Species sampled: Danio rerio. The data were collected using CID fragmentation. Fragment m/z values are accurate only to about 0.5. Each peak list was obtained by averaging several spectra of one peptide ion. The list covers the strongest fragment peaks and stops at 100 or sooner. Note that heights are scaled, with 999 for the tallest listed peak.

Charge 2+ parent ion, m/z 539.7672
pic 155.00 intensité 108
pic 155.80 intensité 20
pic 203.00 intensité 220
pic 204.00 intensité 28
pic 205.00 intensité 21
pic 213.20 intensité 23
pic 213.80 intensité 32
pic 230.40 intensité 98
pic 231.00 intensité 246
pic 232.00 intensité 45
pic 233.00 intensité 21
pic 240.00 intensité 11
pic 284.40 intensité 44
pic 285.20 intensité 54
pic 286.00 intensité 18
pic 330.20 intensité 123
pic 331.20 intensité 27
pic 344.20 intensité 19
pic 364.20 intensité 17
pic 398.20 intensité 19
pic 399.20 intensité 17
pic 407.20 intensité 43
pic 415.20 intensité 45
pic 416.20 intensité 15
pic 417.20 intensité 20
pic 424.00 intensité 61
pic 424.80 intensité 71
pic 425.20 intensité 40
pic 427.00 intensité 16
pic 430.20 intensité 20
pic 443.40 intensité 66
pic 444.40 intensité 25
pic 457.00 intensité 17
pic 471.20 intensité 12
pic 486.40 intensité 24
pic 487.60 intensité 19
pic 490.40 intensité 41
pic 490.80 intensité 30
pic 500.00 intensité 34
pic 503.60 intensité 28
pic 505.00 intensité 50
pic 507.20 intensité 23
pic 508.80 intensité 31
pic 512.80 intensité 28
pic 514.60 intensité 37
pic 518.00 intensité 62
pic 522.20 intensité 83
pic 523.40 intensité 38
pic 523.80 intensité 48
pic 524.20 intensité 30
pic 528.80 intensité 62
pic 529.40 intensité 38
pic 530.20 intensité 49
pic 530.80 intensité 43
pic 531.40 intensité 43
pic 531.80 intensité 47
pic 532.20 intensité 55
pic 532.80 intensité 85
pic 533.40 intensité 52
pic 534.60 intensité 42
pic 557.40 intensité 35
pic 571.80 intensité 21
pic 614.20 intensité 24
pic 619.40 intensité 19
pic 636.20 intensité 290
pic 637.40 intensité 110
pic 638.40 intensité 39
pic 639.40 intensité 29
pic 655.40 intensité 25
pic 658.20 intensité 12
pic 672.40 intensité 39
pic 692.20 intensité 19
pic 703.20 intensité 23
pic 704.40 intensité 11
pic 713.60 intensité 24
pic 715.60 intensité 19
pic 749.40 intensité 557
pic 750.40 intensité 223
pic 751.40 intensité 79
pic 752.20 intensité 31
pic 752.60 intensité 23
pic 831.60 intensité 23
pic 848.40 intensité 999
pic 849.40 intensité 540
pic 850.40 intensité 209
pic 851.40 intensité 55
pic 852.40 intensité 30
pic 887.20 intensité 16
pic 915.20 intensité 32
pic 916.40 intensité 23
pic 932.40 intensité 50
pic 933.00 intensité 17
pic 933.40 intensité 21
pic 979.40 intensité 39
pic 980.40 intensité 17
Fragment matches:
mz,ion
407.20,y3 +MEK
522.20,y4 +D
636.20,y5 +N
749.40,y6 +L
848.40,y7 +V
979.40,y8 +M
231.00,b2 +VM
330.20,b3 +V
443.40,b4 +L
557.40,b5 +N
672.40,b6 +D
932.40,b8 +ME
203.00,a2
444.40,b4 isotope
750.40,y6 isotope
849.40,y7 isotope
980.40,y8 isotope
Peptide: VMVLNDMEK
Estimated confidence: firm
PTMs: none
Elemental formula: C45H79N11O15S2
Calculated mass: 1077.5199 Da
Explained intensity: 55%
Backbone bonds with an ion: 7 of 8
Stretches of unproven order: M7-E8